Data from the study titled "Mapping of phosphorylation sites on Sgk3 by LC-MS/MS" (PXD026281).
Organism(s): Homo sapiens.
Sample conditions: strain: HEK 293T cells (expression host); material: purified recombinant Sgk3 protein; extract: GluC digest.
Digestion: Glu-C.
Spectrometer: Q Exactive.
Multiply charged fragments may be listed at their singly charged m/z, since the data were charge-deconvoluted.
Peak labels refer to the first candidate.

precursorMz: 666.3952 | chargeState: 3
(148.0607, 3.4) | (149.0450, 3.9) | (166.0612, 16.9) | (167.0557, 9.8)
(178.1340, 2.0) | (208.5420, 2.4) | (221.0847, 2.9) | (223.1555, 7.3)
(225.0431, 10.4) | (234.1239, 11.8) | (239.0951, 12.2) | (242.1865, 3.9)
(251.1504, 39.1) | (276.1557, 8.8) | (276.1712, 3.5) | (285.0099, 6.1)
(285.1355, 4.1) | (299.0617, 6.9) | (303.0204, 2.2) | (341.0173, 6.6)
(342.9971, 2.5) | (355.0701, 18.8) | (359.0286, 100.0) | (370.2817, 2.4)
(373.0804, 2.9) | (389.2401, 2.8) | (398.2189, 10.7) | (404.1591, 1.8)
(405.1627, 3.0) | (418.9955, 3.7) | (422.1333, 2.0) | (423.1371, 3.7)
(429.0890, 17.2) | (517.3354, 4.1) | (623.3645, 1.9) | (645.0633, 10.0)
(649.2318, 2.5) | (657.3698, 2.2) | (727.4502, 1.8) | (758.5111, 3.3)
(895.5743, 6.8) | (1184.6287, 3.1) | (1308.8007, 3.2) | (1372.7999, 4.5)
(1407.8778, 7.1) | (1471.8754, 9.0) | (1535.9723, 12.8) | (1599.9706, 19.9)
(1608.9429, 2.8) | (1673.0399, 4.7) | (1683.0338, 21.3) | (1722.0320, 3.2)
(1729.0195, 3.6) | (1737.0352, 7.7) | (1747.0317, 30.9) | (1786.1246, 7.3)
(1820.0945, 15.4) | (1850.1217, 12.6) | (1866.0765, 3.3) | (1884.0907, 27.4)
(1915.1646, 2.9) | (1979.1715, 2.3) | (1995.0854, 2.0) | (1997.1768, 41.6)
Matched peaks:
* 148.0607 = y1 +E
* 276.1557 = y2 +K
* 389.2401 = y3 +L
* 517.3354 = y4 +K
* 758.5111 = y6 +LK
* 895.5743 = y7 +H
* 1372.7999 = y11
* 1471.8754 = y12 +V
* 1599.9706 = y13 +K
* 1747.0317 = y14 +F
* 1884.0907 = y15 +H
* 251.1504 = b2 +IH
* 398.2189 = b3 +F
* 1608.9429 = b13
* 1722.0320 = b14 +L
* 1850.1217 = b15 +K
* 1308.8007 = y11-CH4SO
* 1407.8778 = y12-CH4SO
* 1535.9723 = y13-CH4SO
* 1683.0338 = y14-CH4SO
* 1729.0195 = y14-H2O
* 1820.0945 = y15-CH4SO
* 1866.0765 = y15-H2O
* 1786.1246 = b15-CH4SO
* 223.1555 = a2
* 645.0633 = parent-CH4SO 3+
* 1997.1768 = parent
* 370.2817 = int LKK
Hits:
1) IHFKVKM[Oxidation]TTHLKKLKE [0.99]
Modified residues: oxidation on M7 | Chemical formula: C92H157N25O22S | Calculated monoisotopic mass: 1996.1656 Da | Mass error: -0.9 ppm | Matched intensity: 53% | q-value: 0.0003 | From protein: Small ubiquitin-related modifier 1 (SUMO1, P63165) | Taxon: Homo sapiens